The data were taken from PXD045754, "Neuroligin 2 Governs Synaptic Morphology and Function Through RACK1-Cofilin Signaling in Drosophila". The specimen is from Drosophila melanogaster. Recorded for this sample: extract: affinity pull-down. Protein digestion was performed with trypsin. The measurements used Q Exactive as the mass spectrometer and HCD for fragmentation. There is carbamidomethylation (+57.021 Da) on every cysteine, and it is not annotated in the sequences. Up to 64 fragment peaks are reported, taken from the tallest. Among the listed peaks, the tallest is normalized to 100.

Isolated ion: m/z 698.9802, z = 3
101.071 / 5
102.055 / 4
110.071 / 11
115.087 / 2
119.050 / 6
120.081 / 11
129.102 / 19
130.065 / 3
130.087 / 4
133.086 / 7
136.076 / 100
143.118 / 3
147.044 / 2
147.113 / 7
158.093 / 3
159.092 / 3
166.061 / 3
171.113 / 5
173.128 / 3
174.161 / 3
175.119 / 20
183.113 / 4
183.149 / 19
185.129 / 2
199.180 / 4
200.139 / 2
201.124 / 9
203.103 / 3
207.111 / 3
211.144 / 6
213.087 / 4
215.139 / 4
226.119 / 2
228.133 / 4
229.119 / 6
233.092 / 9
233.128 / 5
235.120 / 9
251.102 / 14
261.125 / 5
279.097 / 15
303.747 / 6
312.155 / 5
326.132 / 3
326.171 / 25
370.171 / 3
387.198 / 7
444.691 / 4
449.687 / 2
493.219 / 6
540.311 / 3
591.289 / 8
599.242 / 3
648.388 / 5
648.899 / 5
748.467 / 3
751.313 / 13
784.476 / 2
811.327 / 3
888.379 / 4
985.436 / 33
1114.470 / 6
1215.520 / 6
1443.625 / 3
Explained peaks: immonium Y (136.08); y8 (985.44); int PLD (326.17); y1 (175.12); int PL-28 (183.15); b2 (279.10); a2 (251.10); y6 (751.31); immonium F (120.08); immonium H (110.07); int LD-28 (201.12); int PH (235.12); y5 (591.29); y3 (387.20); int LD (229.12); int PL (211.14); y8^2 (493.22); y9 (1114.47); y10 (1215.52); int YP-28 (233.13); int YP (261.13); y7^2 (444.69); y7 (888.38); immonium E (102.06); int PD (213.09); int LT (215.14); int PHCGF (599.24); y3-17 (370.17); y1-17 (158.09); y12 (1443.63)
Suggested sequence: YDYPLDLTEPHCGFPDR (0.99)
Modified residues: only the fixed ones | Chemical formula: C94H131N23O30S | Error: +1.7 ppm | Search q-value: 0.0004 | Organism: Drosophila melanogaster | Observed mass: 2093.919 Da